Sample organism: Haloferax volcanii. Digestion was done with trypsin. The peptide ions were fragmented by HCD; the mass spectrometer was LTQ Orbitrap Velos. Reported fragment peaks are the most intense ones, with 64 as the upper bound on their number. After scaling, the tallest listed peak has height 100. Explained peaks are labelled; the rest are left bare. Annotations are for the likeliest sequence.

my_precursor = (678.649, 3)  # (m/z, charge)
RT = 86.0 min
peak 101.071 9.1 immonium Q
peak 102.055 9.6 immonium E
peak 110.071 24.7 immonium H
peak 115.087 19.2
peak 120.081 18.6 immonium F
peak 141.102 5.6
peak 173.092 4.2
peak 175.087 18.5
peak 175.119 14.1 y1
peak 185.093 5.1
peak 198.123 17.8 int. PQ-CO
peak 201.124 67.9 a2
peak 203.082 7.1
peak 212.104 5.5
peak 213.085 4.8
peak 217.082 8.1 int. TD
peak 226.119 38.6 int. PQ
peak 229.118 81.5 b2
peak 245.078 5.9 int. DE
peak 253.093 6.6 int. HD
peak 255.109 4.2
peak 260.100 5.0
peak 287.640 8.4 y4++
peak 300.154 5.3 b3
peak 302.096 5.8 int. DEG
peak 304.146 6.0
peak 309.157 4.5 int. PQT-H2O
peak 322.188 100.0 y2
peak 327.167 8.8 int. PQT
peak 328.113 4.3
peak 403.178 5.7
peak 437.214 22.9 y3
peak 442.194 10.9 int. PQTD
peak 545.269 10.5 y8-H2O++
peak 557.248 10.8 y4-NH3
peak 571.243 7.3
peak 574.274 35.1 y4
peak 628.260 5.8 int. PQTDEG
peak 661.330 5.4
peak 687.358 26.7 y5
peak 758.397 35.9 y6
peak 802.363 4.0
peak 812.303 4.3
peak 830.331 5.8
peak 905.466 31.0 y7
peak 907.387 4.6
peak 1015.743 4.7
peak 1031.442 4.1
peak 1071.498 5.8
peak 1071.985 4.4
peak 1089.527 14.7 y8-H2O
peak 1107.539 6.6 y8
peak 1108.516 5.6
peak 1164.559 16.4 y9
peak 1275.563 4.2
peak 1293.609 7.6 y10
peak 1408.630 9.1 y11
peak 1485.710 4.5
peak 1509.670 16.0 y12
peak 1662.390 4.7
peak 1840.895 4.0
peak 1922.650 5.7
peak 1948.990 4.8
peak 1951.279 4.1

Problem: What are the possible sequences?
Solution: VEAPQTDEGW[+15.9949]FALHDFR
Chance of being right: 90%

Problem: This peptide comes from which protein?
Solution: Heme-binding protein (FQA18_01475, A0A558GF54), residues 2 to 18; the same sequence is also encoded elsewhere (other genes: 2).